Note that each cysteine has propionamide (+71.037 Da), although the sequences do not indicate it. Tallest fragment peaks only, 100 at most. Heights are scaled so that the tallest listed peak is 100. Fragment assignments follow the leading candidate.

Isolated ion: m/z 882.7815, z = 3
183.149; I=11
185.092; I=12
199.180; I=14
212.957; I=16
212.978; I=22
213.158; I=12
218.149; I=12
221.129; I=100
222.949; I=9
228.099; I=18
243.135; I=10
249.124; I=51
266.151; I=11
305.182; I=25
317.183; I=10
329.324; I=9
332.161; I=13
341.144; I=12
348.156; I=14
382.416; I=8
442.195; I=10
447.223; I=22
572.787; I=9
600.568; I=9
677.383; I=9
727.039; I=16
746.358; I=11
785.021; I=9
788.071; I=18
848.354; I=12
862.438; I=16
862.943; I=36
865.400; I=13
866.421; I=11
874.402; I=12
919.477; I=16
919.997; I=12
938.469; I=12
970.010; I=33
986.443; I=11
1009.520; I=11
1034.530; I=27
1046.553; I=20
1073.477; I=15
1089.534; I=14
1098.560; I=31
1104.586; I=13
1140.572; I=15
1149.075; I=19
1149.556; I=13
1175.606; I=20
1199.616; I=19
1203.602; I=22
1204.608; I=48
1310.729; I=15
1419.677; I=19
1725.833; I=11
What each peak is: 218.149 is y2 +AK, 305.182 is y3 +S, 1009.520 is y8, 862.943 is y15^2, 919.477 is y16^2 +I, 970.010 is y17^2 +T, 1034.530 is y18^2 +E, 1098.560 is y19^2 +Q, 1149.075 is y20^2 +T, 1199.616 is y21^2 +T, 249.124 is b2 +TF, 1140.572 is y20-NH3^2, 332.161 is b3-H2O, 221.129 is a2
Top hit: TFTTQETITNAETAKEW[+15.9949]FLLSAK, 0.35; anything else, 0.65
Observed mass: 2645.323 Da

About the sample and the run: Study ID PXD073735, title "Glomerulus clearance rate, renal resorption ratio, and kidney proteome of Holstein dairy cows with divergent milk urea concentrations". Sample source (organism): Bos taurus. Conditions of this sample: strain: German Holstein; material: kidney cortex and medulla; medium: total mixed ration, 15% crude protein. The digesting enzyme was trypsin. Instrument for these spectra: Q Exactive HF.